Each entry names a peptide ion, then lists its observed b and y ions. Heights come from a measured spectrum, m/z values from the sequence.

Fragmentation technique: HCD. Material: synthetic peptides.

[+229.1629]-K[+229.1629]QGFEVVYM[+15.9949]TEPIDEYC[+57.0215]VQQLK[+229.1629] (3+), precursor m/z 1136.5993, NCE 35
{358.247, 0.010} = b2(2+); {376.276, 0.520} = y1
{386.758, 0.030} = b3(2+); {460.292, 0.070} = b4(2+)
{489.360, 0.350} = y2; {524.813, 0.730} = b5(2+)
{574.347, 0.840} = b6(2+); {587.428, 0.100} = b1
{617.418, 0.330} = y3; {623.882, 1.000} = b7(2+)
{705.413, 0.570} = b8(2+); {715.487, 0.060} = b2
{745.477, 0.410} = y4; {772.508, 0.020} = b3
{778.931, 0.190} = b9(2+); {811.427, 0.030} = y11(2+)
{829.455, 0.100} = b10(2+); {844.545, 0.190} = y5
{893.976, 0.160} = b11(2+); {919.577, 0.080} = b4
{942.503, 0.010} = b12(2+); {1004.576, 0.300} = y6
{1048.619, 0.350} = b5; {1147.688, 0.410} = b6
{1167.639, 0.200} = y7; {1246.756, 0.420} = b7
{1296.682, 0.140} = y8; {1409.819, 0.200} = b8
{1411.709, 0.230} = y9; {1524.793, 0.040} = y10
{1556.855, 0.030} = b9; {1621.846, 0.340} = y11
{1750.888, 0.030} = y12; {1786.945, 0.050} = b11
{1851.936, 0.030} = y13

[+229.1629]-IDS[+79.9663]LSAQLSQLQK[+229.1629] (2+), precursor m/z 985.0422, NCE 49
{343.254, 0.460} = b1; {376.276, 1.000} = y1
{458.281, 0.930} = b2; {504.334, 0.200} = y2
{617.418, 0.090} = y3; {832.509, 0.060} = y5

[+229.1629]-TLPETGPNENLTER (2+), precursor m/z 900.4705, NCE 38
{175.119, 0.250} = y1; {304.162, 0.030} = y2
{331.218, 1.000} = b1; {405.209, 0.050} = y3
{444.302, 0.660} = b2; {518.293, 0.050} = y4
{632.336, 0.170} = y5; {670.397, 0.170} = b4
{678.823, 0.020} = y12(2+); {761.379, 0.030} = y6
{771.445, 0.100} = b5; {828.466, 0.120} = b6
{875.422, 0.020} = y7; {972.474, 0.100} = y8
{1029.496, 0.140} = y9; {1039.562, 0.020} = b8
{1130.544, 0.180} = y10; {1168.605, 0.030} = b9
{1259.586, 0.060} = y11; {1282.648, 0.030} = b10
{1356.639, 0.610} = y12; {1469.723, 0.110} = y13
{1625.822, 0.020} = b13